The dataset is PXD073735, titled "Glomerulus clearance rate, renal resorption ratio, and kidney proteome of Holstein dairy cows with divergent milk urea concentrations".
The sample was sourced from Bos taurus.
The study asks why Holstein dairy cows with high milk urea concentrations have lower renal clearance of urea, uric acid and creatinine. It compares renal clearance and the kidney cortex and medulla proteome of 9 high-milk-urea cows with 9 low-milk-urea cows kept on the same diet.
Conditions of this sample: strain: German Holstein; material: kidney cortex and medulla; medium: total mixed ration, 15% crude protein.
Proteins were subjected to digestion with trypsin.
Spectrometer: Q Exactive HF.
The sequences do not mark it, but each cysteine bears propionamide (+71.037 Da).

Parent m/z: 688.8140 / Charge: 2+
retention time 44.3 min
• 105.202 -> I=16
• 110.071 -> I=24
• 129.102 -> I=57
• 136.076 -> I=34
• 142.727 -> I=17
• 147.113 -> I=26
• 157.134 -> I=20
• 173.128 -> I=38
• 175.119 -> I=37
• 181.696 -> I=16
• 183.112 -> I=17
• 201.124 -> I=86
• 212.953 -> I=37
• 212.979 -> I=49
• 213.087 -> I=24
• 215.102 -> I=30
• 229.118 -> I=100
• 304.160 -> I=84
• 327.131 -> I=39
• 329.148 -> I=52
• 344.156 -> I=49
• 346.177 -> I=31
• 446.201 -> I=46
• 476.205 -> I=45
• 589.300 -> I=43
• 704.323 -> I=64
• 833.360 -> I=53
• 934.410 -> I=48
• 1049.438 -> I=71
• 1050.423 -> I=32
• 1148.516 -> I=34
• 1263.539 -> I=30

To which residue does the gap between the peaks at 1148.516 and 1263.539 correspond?
A residue mass of 115.027, that of aspartate (D), matches the observed gap of 115.023.

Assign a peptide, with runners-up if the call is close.
IDVDTEDIGDER [confident]

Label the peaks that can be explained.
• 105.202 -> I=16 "n/a"
• 110.071 -> I=24 "n/a"
• 129.102 -> I=57 "n/a"
• 136.076 -> I=34 "n/a"
• 142.727 -> I=17 "n/a"
• 147.113 -> I=26 "n/a"
• 157.134 -> I=20 "n/a"
• 173.128 -> I=38 "n/a"
• 175.119 -> I=37 "y1+"
• 181.696 -> I=16 "n/a"
• 183.112 -> I=17 "n/a"
• 201.124 -> I=86 "a2+"
• 212.953 -> I=37 "n/a"
• 212.979 -> I=49 "n/a"
• 213.087 -> I=24 "n/a"
• 215.102 -> I=30 "DV internal"
• 229.118 -> I=100 "b2+"
• 304.160 -> I=84 "y2+"
• 327.131 -> I=39 "n/a"
• 329.148 -> I=52 "n/a"
• 344.156 -> I=49 "y6-NH3++"
• 346.177 -> I=31 "n/a"
• 446.201 -> I=46 "n/a"
• 476.205 -> I=45 "y4+"
• 589.300 -> I=43 "y5+"
• 704.323 -> I=64 "y6+"
• 833.360 -> I=53 "y7+"
• 934.410 -> I=48 "y8+"
• 1049.438 -> I=71 "y9+"
• 1050.423 -> I=32 "n/a"
• 1148.516 -> I=34 "y10+"
• 1263.539 -> I=30 "y11+"

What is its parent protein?
Tudor and KH domain-containing protein (TDRKH, A0AAA9SM86), residues 86 to 97.

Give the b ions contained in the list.
b2.